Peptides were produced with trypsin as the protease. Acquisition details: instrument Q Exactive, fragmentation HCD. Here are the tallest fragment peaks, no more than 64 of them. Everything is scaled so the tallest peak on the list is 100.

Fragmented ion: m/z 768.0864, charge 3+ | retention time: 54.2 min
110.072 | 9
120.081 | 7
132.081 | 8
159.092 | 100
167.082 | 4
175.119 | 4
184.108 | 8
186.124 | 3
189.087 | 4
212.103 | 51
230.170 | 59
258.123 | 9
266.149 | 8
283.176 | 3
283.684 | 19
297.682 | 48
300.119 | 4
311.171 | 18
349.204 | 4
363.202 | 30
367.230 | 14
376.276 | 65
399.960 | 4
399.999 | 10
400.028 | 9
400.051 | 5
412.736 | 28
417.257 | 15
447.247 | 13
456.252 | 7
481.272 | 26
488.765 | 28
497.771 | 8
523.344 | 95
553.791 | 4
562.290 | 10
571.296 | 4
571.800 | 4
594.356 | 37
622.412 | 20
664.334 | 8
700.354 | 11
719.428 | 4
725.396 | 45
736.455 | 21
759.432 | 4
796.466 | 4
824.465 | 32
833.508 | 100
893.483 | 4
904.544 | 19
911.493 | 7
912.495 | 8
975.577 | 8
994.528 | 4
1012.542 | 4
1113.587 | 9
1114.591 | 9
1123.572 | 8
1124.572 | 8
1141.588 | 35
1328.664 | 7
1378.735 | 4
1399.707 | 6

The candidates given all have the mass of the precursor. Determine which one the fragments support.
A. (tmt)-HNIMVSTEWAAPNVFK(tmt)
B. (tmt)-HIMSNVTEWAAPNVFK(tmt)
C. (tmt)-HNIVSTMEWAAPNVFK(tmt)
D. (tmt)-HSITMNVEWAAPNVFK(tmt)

Answer: A

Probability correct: 99%
Ions assigned: H immonium = 110.07; F immonium = 120.08; W immonium = 159.09; internal PN-CO = 184.11; internal ST = 189.09; internal PN = 212.10; tag ion = 230.17; internal WA = 258.12; b3^2+ = 297.68; internal PNV = 311.17; b4^2+ = 363.20; b1 = 367.23; y1 = 376.28; b5^2+ = 412.74; y5^2+ = 417.26; b6-H2O^2+ = 447.25; b6^2+ = 456.25; b2 = 481.27; b7-H2O^2+ = 497.77; y2 = 523.34; b8-H2O^2+ = 562.29; b8^2+ = 571.30; b8^2+ 13C = 571.80; b3 = 594.36; y3 = 622.41; b9^2+ = 664.33; y4-NH3 = 719.43; b4 = 725.40; y4 = 736.46; a5 = 796.47; b5 = 824.47; y5 = 833.51; b6-H2O = 893.48; y6 = 904.54; b6 = 911.49; b6 13C = 912.50; y7 = 975.58; b7-H2O = 994.53; b7 = 1012.54; a8 = 1113.59; a8 13C = 1114.59; b8-H2O = 1123.57; b8-H2O 13C = 1124.57; b8 = 1141.59